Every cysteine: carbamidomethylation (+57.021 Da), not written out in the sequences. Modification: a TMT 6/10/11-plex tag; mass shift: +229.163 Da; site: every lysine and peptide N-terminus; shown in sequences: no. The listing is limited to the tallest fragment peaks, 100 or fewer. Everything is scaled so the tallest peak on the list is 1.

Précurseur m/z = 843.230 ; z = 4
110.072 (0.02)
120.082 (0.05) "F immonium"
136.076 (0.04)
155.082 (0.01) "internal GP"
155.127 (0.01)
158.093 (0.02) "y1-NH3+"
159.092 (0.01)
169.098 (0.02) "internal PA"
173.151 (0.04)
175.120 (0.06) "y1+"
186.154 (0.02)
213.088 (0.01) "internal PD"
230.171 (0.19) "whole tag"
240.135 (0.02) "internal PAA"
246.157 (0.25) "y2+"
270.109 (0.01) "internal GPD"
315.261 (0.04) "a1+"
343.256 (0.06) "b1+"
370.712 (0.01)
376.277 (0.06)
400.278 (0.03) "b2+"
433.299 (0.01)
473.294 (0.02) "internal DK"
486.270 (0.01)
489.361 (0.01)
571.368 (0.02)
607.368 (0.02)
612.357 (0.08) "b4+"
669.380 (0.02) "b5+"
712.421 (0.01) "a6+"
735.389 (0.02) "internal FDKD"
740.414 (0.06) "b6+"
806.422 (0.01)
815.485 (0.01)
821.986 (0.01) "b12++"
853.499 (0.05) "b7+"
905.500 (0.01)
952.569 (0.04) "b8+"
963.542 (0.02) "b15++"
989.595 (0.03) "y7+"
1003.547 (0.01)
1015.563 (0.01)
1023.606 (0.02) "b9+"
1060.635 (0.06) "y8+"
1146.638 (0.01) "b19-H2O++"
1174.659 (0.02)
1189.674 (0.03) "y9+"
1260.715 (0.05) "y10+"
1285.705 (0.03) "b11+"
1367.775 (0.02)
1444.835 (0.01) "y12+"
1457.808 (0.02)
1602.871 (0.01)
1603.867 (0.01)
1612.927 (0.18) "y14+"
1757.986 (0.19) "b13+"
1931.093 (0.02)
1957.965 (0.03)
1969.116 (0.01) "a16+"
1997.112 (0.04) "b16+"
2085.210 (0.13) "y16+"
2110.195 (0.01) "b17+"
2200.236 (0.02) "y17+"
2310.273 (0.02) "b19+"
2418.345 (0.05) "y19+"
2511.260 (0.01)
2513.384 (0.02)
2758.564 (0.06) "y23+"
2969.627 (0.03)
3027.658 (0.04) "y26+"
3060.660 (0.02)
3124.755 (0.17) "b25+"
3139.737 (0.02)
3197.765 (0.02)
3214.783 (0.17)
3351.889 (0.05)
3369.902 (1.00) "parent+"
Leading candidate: LGPDGALVAFDKDPAAIAEAGTIKDAR (99%)
Modifications: only the fixed ones
Chemical formula: C142[13C]12H252N35[15N]3O45
Monoisotopic mass: 3368.8912 Da
Intensity explained: 80%
Bonds covered: 20 of 26
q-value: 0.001
Source protein: Ribosomal RNA small subunit methyltransferase H (rsmH, Q0K6L6)
Residues: 52-78

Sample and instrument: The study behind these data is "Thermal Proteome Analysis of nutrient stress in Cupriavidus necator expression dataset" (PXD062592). Sample: Cupriavidus necator H16. The sample: strain: H16; material: cells. The proteins underwent trypsin digestion. For these measurements the instrument was Q Exactive. Fragment m/z values are singly charged equivalents where a charge could be assigned, and as recorded otherwise.